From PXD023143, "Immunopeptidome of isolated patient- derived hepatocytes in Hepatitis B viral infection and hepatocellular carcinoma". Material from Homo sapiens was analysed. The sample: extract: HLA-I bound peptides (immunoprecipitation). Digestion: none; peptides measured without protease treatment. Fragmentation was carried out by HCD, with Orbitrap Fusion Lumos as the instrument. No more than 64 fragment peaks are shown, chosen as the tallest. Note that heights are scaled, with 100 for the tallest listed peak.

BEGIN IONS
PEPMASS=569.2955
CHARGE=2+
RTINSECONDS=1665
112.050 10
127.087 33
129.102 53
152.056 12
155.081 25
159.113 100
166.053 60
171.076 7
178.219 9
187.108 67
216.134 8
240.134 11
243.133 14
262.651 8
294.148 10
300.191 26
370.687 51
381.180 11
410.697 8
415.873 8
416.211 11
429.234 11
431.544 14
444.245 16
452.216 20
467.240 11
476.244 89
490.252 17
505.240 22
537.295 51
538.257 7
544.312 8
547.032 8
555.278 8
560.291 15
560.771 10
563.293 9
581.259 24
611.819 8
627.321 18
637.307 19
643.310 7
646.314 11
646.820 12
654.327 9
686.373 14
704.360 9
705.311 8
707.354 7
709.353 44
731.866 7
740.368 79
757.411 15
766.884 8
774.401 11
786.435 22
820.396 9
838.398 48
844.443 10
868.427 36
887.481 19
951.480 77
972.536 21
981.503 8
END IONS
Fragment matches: y1 at 166.053, y2 at 294.148, y3 at 381.180, y4 at 452.216, y5 at 581.259, y6 at 709.353, y7 at 838.398, y8 at 951.480, y8²⁺ at 476.244, b2 at 187.108, b3 at 300.191, b4 at 429.234, b6 at 686.373, b7 at 757.411, b8 at 844.443, b9 at 972.536, y7-CH4SO at 774.401, y7-H2O²⁺ at 410.697, y8-CH4SO at 887.481, y8-CH4SO²⁺ at 444.245, y8-H2O²⁺ at 467.240, a2 at 159.113, prec-CH4SO²⁺ at 537.295, prec-H2O²⁺ at 560.291, internal SK at 216.134, internal LE at 243.133, internal KEAS at 416.211
Assignment: SVLEKEASKM[Oxidation]
Estimated probability: 0.99
Chemical formula: C47H84N12O18S; Share of listed intensity explained: 57%; Bonds covered: 8 of 9